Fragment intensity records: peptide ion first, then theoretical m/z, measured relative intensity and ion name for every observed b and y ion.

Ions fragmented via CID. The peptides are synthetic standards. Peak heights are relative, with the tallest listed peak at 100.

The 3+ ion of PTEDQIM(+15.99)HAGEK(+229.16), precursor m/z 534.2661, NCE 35
199.11|7 "b2"
376.28|20 "y1"
385.72|13 "y5++"
443.18|13 "b4"
459.24|13 "y6++"
484.71|33 "b8++"
505.32|13 "y2"
515.78|20 "y7++"
520.23|40 "b9++"
562.34|60 "y3"
571.24|20 "b5"
579.81|20 "y8++"
613.26|7 "b11++"
633.38|20 "y4"
637.32|33 "y9++"
701.85|100 "y10++"
752.37|67 "y11++"
770.44|7 "y5"

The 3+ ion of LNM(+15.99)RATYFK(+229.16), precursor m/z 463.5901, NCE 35
228.13|5 "b2"
262.18|21 "y2++"
301.66|2 "b5++"
343.71|22 "y3++"
352.18|12 "b6++"
375.17|6 "b3"
376.28|88 "y1"
394.23|6 "y4++"
429.75|3 "y5++"
433.71|19 "b7++"
507.80|23 "y6++"
523.34|100 "y2"
531.27|2 "b4"
581.32|56 "y7++"
602.31|7 "b5"
638.34|43 "y8++"
686.41|27 "y3"
703.36|16 "b6"
787.46|3 "y4"
866.42|12 "b7"

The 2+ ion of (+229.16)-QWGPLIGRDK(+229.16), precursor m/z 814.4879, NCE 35
358.23|29 "b1"
376.28|73 "y1"
491.30|7 "y2"
514.33|5 "y7++"
542.84|6 "y8++"
544.31|22 "b2"
569.34|3 "b8++"
601.33|19 "b3"
626.85|62 "b9++"
635.88|37 "y9++"
647.40|2 "y3"
698.38|4 "b4"
704.43|24 "y4"
817.51|1 "y5"
924.55|17 "b6"
930.59|1 "y6"
981.57|3 "b7"
1027.65|22 "y7"
1084.67|36 "y8"
1137.67|8 "b8"
1252.70|100 "b9"
1270.75|51 "y9"

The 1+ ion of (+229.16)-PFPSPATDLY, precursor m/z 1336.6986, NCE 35
474.29|16 "b2"
571.34|1 "b3"
658.38|17 "b4"
679.33|5 "y6"
826.47|9 "b6"
863.41|9 "y8"
927.51|7 "b7"
1010.48|1 "y9"
1042.54|100 "b8"
1155.62|37 "b9"

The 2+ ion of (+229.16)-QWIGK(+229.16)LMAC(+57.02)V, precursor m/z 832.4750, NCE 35
278.12|1 "y2"
358.23|30 "b1"
536.34|41 "b5++"
544.31|28 "b2"
593.28|59 "y5"
653.86|3 "y9++"
657.39|28 "b3"
658.40|100 "b7++"
693.92|71 "b8++"
714.41|9 "b4"
773.94|84 "b9++"
950.54|5 "y6"
1007.56|41 "y7"
1071.67|6 "b5"
1120.64|24 "y8"
1184.76|4 "b6"
1306.72|30 "y9"
1315.80|4 "b7"
1386.83|7 "b8"

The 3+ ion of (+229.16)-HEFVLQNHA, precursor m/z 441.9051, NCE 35
227.11|4 "y2"
235.11|4 "y4++"
248.64|13 "b2++"
291.65|18 "y5++"
322.17|100 "b3++"
341.16|18 "y3"
367.23|22 "b1"
371.71|65 "b4++"
414.72|9 "y7++"
428.25|12 "b5++"
469.22|27 "y4"
479.24|3 "y8++"
492.28|10 "b6++"
496.27|30 "b2"
549.30|4 "b7++"
582.30|87 "y5"
617.83|2 "b8++"
643.34|36 "b3"
681.37|34 "y6"
742.41|24 "b4"
828.44|4 "y7"
855.49|2 "b5"

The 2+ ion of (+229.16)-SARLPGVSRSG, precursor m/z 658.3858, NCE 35
281.65|3 "y6++"
317.20|6 "b1"
319.17|4 "y3"
386.72|3 "y8++"
388.24|8 "b2"
406.20|6 "y4"
455.79|13 "b7++"
464.77|4 "y9++"
499.30|10 "b8++"
500.29|15 "y10++"
505.27|4 "y5"
544.34|34 "b3"
562.29|10 "y6"
577.35|100 "b9++"
620.87|18 "b10++"
754.48|4 "b5"
772.43|39 "y8"
811.50|1 "b6"
910.57|8 "b7"
928.53|6 "y9"
997.60|6 "b8"
999.57|3 "y10"

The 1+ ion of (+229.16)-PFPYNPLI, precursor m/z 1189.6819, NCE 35
474.29|21 "b2"
571.34|2 "b3"
716.40|8 "y6"
734.41|18 "b4"
848.45|100 "b5"
945.50|12 "b6"
1058.59|43 "b7"

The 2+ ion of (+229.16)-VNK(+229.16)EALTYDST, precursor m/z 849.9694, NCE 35
329.24|1 "b1"
443.28|1 "b2"
500.81|8 "b5++"
557.36|14 "b6++"
586.24|3 "y5"
607.88|17 "b7++"
689.41|8 "b8++"
699.32|1 "y6"
746.92|100 "b9++"
770.36|2 "y7"
790.44|21 "b10++"
800.54|8 "b3"
929.58|3 "b4"
1000.62|3 "b5"
1113.70|5 "b6"
1214.75|1 "b7"
1370.70|2 "y10"

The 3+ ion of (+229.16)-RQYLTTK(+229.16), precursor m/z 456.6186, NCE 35
188.64|2 "y1++"
193.64|4 "b1++"
239.17|4 "y2++"
257.67|27 "b2++"
289.69|8 "y3++"
339.20|40 "b3++"
346.23|2 "y4++"
376.28|67 "y1"
386.27|19 "b1"
395.74|33 "b4++"
427.76|19 "y5++"
446.27|40 "b5++"
477.32|71 "y2"
491.79|4 "y6++"
496.79|15 "b6++"
514.33|6 "b2"
578.37|100 "y3"
677.39|6 "b3"
691.46|15 "y4"
790.48|6 "b4"
854.52|8 "y5"
982.58|2 "y6"